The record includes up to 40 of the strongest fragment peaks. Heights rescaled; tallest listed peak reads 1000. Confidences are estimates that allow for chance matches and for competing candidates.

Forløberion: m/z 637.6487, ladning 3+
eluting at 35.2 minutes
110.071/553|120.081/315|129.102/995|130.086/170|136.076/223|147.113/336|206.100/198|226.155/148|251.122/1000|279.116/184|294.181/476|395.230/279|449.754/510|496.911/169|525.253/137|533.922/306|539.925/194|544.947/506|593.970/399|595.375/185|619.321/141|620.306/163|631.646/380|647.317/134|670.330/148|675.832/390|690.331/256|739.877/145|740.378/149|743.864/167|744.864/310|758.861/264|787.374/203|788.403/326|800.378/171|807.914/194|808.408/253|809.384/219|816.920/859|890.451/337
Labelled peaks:
  110.071 imm H
  120.081 imm F
  129.102 y1-H2O
  130.086 y1-NH3
  147.113 y1
  226.155 internal-PK
  251.122 a2
  279.116 b2
  294.181 y2
  395.230 y3
  544.947 y16(3+)
  593.970 y17(3+)
  619.321 y5
  631.646 p-H2O(3+)
  647.317 y12(2+)
  675.832 y13(2+)
  690.331 b14(2+)
  739.877 y14(2+)
  740.378 y14(2+) isotope
  758.861 b15(2+)
  788.403 y15(2+)
  800.378 b16-H2O(2+)
  807.914 y16-H2O(2+)
  808.408 y16-NH3(2+)
  809.384 b16(2+)
  816.920 y16(2+)
  890.451 y17(2+)
Rank 1: MFGPKGFGRGGAESHTFK
Probability: 99%
Modified residues: none
Precursor error: -0.8 ppm
Explained intensity: 77%
Cleavages seen: 11 of 17
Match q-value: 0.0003
Protein match: Cysteine-rich protein 1 (CRIP1, P50238)
Residues: 60-77
Order taken from the database: F7-E13

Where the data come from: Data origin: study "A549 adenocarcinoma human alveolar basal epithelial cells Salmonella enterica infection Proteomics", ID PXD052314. The study's record names Escherichia coli and Homo sapiens. Sample conditions: strain: A549; material: cells. Enzyme field: none; sample not digested. Tandem mass spectra were obtained on Orbitrap Exploris 480 by means of HCD fragmentation.